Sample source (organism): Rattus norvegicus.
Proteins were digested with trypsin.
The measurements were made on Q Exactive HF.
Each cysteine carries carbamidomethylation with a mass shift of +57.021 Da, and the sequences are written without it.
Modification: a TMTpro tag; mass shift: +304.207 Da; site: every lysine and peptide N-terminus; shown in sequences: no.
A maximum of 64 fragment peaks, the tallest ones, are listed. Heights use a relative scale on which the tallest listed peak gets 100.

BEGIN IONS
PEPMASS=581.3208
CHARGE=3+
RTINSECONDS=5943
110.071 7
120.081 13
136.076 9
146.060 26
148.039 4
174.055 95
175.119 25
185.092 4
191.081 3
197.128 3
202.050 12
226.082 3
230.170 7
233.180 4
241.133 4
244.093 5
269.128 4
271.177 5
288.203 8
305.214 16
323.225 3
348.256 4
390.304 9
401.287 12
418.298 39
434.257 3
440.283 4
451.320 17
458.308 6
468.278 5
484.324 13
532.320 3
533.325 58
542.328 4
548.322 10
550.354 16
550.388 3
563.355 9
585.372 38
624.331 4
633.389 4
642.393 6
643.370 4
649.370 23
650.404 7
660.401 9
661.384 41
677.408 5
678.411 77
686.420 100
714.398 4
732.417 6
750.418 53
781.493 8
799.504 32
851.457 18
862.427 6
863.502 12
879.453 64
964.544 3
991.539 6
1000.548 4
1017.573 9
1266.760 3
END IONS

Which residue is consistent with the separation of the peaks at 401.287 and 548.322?
The gap amounts to 147.035; the matching residue is methionine (M) with oxidation at residue mass 147.035.

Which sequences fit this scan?
LDQW(+31.99)LTTM(+15.99)LLR, fairly high, 90%

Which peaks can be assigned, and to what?
175.119 (y1), 271.177 (y2-NH3), 288.203 (y2), 305.214 (tag ion), 390.304 (a1), 401.287 (y3), 418.298 (b1), 484.324 (y4-CH4SO), 533.325 (b2), 548.322 (y4), 585.372 (y5-CH4SO), 633.389 (a3), 643.370 (b3-H2O), 649.370 (y5), 661.384 (b3), 686.420 (y6-CH4SO), 750.418 (y6), 799.504 (y7-CH4SO), 851.457 (a4), 862.427 (b4-NH3), 863.502 (y7), 879.453 (b4), 1017.573 (y8-CH4SO)

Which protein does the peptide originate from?
Alpha-soluble NSF attachment protein (Napa, P54921), residues 272 to 282 (not unique: other genes encoding it, 1).